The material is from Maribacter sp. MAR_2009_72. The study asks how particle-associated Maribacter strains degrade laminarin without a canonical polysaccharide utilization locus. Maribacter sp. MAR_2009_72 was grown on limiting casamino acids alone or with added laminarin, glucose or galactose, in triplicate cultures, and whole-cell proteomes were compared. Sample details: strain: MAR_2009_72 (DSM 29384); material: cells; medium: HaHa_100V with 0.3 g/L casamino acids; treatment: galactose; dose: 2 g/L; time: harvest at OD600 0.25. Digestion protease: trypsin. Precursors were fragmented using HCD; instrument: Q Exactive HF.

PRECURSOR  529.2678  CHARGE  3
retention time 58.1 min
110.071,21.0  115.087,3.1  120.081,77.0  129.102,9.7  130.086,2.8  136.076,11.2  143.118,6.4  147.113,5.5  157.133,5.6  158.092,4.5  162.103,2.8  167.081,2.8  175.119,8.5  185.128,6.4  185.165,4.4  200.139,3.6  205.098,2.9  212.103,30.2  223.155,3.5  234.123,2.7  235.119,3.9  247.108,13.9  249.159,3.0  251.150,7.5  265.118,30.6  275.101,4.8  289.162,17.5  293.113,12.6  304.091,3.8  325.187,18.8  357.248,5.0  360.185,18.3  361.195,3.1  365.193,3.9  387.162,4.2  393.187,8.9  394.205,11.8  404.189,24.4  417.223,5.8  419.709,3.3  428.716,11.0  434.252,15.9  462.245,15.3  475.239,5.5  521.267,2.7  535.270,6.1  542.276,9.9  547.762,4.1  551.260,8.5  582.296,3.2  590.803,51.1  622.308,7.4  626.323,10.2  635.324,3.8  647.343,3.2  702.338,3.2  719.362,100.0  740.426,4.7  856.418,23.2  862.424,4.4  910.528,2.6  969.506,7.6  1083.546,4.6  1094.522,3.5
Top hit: EYIPNLHPFNWR (prob. 99%)
Matched intensity: 72%; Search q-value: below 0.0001; Measured neutral mass: 1584.782 Da; Residues whose order the peaks leave open: E1-Y2
Annotated peaks:
110.071,21.0[Imm-H]  115.087,3.1[?]  120.081,77.0[Imm-F]  129.102,9.7[?]  130.086,2.8[?]  136.076,11.2[Imm-Y]  143.118,6.4[?]  147.113,5.5[?]  157.133,5.6[?]  158.092,4.5[y1-NH3]  162.103,2.8[?]  167.081,2.8[?]  175.119,8.5[y1]  185.128,6.4[?]  185.165,4.4[?]  200.139,3.6[?]  205.098,2.9[?]  212.103,30.2[internal PN]  223.155,3.5[internal LH-CO]  234.123,2.7[?]  235.119,3.9[internal HP]  247.108,13.9[?]  249.159,3.0[?]  251.150,7.5[internal LH]  265.118,30.6[a2]  275.101,4.8[b2-H2O]  289.162,17.5[?]  293.113,12.6[b2]  304.091,3.8[?]  325.187,18.8[internal IPN]  357.248,5.0[?]  360.185,18.3[y5²⁺]  361.195,3.1[y2]  365.193,3.9[internal NLH]  387.162,4.2[?]  393.187,8.9[?]  394.205,11.8[y9³⁺]  404.189,24.4[?]  417.223,5.8[?]  419.709,3.3[?]  428.716,11.0[y6²⁺]  434.252,15.9[?]  462.245,15.3[internal PNLH]  475.239,5.5[y3]  521.267,2.7[?]  535.270,6.1[?]  542.276,9.9[y8²⁺]  547.762,4.1[b9-NH3²⁺]  551.260,8.5[?]  582.296,3.2[y9-NH3²⁺]  590.803,51.1[y9²⁺]  622.308,7.4[y4]  626.323,10.2[?]  635.324,3.8[?]  647.343,3.2[y10²⁺]  702.338,3.2[y5-NH3]  719.362,100.0[y5]  740.426,4.7[?]  856.418,23.2[y6]  862.424,4.4[?]  910.528,2.6[?]  969.506,7.6[y7]  1083.546,4.6[y8]  1094.522,3.5[b9-NH3]